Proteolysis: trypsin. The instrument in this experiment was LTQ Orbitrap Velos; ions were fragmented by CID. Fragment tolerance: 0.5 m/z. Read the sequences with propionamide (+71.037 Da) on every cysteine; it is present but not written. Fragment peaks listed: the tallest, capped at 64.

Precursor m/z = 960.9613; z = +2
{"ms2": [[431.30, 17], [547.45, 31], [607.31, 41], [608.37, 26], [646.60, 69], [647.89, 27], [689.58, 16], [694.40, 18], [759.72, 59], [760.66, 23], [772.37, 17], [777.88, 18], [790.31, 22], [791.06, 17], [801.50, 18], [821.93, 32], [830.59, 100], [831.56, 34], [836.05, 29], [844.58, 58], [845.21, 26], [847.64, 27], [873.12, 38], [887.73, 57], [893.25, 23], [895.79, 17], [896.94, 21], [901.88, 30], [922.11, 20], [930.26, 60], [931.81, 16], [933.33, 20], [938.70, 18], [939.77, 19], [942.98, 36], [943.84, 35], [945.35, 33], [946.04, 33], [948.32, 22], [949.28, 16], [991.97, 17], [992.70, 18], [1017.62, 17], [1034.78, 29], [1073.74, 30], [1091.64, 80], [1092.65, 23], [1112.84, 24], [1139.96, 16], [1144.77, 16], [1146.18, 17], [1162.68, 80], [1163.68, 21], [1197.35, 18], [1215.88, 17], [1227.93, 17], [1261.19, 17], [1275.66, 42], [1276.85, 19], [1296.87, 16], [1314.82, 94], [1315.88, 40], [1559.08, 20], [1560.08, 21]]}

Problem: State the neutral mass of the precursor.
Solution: 1919.908 Da, obtained as 2 × (m/z − 1.00728).

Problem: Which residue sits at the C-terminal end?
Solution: Threonine (T)

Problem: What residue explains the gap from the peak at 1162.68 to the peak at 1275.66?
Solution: Gap of 112.98 observed, consistent with residue mass 113.08 for leucine or isoleucine (L/I).

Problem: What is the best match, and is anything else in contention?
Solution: YFHVVIAGPQDSPFEGGT
ID confidence: very strong, 99%

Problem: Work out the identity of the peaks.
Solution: 547.45 -> b4 | 607.31 -> y6 | 646.60 -> b5 | 694.40 -> y7 | 759.72 -> b6 | 760.66 -> b6 13C | 830.59 -> b7 | 831.56 -> b7 13C | 844.58 -> b15^2+ | 873.12 -> b16^2+ | 887.73 -> b8 | 901.88 -> b17^2+ | 1017.62 -> y10-17 | 1034.78 -> y10 | 1091.64 -> y11 | 1092.65 -> y11 13C | 1112.84 -> b10 | 1162.68 -> y12 | 1163.68 -> y12 13C | 1227.93 -> b11 | 1275.66 -> y13 | 1276.85 -> y13 13C | 1296.87 -> b12-18 | 1314.82 -> b12 | 1315.88 -> b12 13C | 1559.08 -> b14 | 1560.08 -> b14 13C

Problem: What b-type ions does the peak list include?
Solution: b4, b5, b6, b7, b8, b10, b11, b12, b14, b15, b16 and b17.